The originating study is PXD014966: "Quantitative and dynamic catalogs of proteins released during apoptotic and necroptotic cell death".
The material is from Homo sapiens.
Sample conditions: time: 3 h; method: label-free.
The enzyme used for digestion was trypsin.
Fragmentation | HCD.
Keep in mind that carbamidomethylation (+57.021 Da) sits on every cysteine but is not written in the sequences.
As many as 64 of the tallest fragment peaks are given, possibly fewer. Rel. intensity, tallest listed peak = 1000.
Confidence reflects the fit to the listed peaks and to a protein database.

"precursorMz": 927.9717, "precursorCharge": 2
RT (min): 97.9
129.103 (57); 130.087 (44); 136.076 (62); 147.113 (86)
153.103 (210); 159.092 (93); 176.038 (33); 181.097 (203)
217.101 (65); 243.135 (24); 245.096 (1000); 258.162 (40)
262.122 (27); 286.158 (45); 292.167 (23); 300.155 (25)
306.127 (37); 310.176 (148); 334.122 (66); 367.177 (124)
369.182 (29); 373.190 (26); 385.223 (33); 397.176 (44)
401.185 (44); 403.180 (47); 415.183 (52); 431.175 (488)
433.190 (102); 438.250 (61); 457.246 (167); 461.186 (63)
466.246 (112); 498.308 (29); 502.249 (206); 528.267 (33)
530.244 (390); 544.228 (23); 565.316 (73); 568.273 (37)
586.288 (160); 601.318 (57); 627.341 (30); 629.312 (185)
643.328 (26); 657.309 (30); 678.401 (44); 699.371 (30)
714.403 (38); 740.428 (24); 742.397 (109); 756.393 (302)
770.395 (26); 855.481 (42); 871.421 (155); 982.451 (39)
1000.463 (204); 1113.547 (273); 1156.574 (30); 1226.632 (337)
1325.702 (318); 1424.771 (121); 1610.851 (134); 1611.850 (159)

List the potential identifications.
  PM[Oxidation]WVVLLEDGIEFYK, 0.99

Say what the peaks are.
y1-H2O: 129.103
y1-NH3: 130.087
Imm-Y: 136.076
y1: 147.113
Imm-W: 159.092
b2-CH4SO: 181.097
a2: 217.101
int(LE): 243.135
b2: 245.096
y2-H2O: 292.167
int(GIE): 300.155
int(M[Oxidation]W-CO): 306.127
y2: 310.176
int(M[Oxidation]W): 334.122
b3-CH4SO: 367.177
int(WVV): 385.223
a3: 403.180
int(LEDG): 415.183
b3: 431.175
int(M[Oxidation]WV): 433.190
y3: 457.246
b4-CH4SO: 466.246
int(WVVL): 498.308
a4: 502.249
b4: 530.244
b5-CH4SO: 565.316
y4-H2O: 568.273
y4: 586.288
a5: 601.318
b5: 629.312
b6-CH4SO: 678.401
y5: 699.371
a6: 714.403
b6: 742.397
y6: 756.393
b7: 855.481
y7: 871.421
y8-H2O: 982.451
y8: 1000.463
y9: 1113.547
b10: 1156.574
y10: 1226.632
y11: 1325.702
y12: 1424.771
y13: 1610.851
y13 13C: 1611.850